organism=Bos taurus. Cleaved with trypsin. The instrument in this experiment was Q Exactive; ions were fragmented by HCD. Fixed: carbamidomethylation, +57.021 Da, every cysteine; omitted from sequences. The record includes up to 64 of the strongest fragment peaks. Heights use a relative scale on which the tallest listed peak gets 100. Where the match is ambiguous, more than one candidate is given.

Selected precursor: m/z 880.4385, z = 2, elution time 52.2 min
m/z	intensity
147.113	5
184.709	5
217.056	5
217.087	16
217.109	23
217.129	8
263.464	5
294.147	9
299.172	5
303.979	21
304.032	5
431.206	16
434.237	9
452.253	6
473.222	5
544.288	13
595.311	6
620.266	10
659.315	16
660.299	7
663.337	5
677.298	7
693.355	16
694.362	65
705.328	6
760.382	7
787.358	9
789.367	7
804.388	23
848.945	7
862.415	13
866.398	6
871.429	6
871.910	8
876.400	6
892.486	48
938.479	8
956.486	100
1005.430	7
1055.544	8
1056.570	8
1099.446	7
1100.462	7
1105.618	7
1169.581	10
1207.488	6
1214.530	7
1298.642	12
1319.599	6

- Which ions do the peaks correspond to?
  {"y1 +K": 147.113, "y2 +M(ox)": 294.147, "y3 +H": 431.206, "y4 +I": 544.288, "y5 +D": 659.315, "y8 +PTV": 956.486, "y9 +V": 1055.544, "y10 +N": 1169.581, "y11 +E": 1298.642, "b4": 299.172, "b7 +YEN": 705.328, "b8 +V": 804.388, "y8-64": 892.486, "y8-18": 938.479, "b8-17": 787.358, "parent-18^2": 871.429, "parent-17^2": 871.910}

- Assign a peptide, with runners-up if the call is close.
  1. LAGGYENVPTVDIHM(ox)K (0.99)

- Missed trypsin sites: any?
  No, none.

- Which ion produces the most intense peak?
  The peak at m/z 956.486 is assigned to y8, which represents the last 8 residues (PTVDIHMK), charge 1+.

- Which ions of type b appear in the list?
  b4, b7 and b8.

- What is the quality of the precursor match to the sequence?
  theoretical_mz=880.4378; error=+0.8 ppm.